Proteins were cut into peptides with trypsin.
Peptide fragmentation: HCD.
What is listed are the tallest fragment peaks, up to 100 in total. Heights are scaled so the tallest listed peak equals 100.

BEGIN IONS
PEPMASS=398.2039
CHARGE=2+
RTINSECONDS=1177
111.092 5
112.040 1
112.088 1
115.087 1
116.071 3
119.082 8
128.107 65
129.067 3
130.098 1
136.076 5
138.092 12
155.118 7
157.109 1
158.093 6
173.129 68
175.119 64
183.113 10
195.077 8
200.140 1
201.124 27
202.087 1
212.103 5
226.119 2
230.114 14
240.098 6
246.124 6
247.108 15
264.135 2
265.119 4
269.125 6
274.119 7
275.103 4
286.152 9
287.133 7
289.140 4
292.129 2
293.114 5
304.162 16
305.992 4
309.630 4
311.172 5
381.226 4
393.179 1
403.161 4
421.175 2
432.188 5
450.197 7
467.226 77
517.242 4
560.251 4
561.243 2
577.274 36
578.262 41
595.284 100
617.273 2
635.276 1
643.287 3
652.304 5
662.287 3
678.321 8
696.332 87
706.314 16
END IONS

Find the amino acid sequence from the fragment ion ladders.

With a charge of 2+, the precursor at m/z 398.2039 amounts to 794.393 Da as a neutral molecule.

Here is the y series, read from the C-terminus and starting from water plus a proton (19.018):
y1 175.119: +156.101 = R
y2 304.162: +129.043 = E
y3 467.226: +163.064 = Y
y4 595.284: +128.058 = Q
y5 696.332: +101.048 = T
Intact peptide (MH+) less the final y ion: 99.07 = V

The spectrum matches VTQYER, whose calculated mass is 794.392 Da.

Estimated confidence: 99%
Fragment assignments:
175.119	y1
304.162	y2
467.226	y3
595.284	y4
696.332	y5
201.124	b2
157.109	y1-H2O
158.093	y1-NH3
286.152	y2-H2O
287.133	y2-NH3
450.197	y3-NH3
577.274	y4-H2O
578.262	y4-NH3
289.140	y4-H2O++
678.321	y5-H2O
183.113	b2-H2O
311.172	b3-H2O
173.129	a2
212.103	internal TQ-H2O
230.114	internal TQ
264.135	internal QY-CO
265.119	internal YE-CO
275.103	internal YE-H2O
292.129	internal QY
293.114	internal YE
393.179	internal TQY
403.161	internal QYE-H2O
421.175	internal QYE
112.088	R-NH3 immonium
136.076	Y immonium